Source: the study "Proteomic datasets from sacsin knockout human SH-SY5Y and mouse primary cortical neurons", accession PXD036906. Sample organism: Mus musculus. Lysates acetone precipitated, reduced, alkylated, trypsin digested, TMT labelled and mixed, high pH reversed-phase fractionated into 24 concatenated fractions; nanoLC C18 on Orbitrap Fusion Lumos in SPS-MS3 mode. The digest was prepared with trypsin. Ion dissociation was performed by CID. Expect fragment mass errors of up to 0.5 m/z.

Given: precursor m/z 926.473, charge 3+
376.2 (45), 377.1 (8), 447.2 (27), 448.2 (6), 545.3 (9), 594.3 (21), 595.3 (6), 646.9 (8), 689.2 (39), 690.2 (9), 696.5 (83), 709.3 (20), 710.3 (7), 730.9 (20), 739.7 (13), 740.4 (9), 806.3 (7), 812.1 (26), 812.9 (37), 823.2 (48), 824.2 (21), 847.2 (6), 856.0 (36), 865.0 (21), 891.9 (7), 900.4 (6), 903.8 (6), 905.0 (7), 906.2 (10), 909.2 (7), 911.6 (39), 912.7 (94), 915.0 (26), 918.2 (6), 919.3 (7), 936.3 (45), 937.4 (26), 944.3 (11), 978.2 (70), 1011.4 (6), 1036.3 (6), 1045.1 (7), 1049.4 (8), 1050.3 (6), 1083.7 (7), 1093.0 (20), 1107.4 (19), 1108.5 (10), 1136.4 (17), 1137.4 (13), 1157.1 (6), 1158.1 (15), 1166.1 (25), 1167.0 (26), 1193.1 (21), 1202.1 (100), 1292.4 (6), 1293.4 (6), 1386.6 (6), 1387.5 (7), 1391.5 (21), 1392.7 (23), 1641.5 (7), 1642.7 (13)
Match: [+229.1629]-ATDGDPGTYGQVSYSIINDFAK[+229.1629] - 0.99
Modified residues: a TMT 6/10/11-plex tag on the N-terminus and a TMT 6/10/11-plex tag on K22; Formula: C118[13C]8H191N27[15N]2O41; Cleavages seen: 14 of 21; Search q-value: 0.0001; From protein: Protocadherin Fat 3 (Fat3, Q8BNA6); Species: Mus musculus
Peak assignments: y(1) +K[+229.1629] = 376.2, y(2) +A = 447.2, y(3) +F = 594.3, y(4) +D = 709.3, y(5) +N = 823.2, y(6) +I = 936.3, y(7) +I = 1049.4, y(10) +SYS = 1386.6, y(17)^2 = 1045.1, b(5) = 689.2, b(8) +PGT = 944.3, b(9) +Y = 1107.4, b(11) +GQ = 1292.4, b(11)^2 = 646.9, b(12) +V = 1391.5, b(12)^2 = 696.5, b(13)^2 +S = 739.7, b(14) +Y = 1641.5, b(15)^2 +S = 865.0, b(17)^2 +II = 978.2, b(19)^2 +ND = 1093.0, b(20)^2 +F = 1166.1, b(21)^2 +A = 1202.1, y(5)-NH3 = 806.3, y(6)-NH3 = 919.3, b(13)-H2O^2 = 730.9, b(15)-H2O^2 = 856.0, b(16)-H2O^2 = 912.7, b(20)-H2O^2 = 1157.1, y(8) or a(10) = 1136.4, y(1) 13C = 377.1, y(2) 13C = 448.2, y(3) 13C = 595.3, b(5) 13C = 690.2, y(4) 13C = 710.3, y(5) 13C = 824.2, y(6) 13C = 937.4, y(7) 13C = 1050.3, b(9) 13C = 1108.5, b(11) 13C = 1293.4, y(10) 13C = 1387.5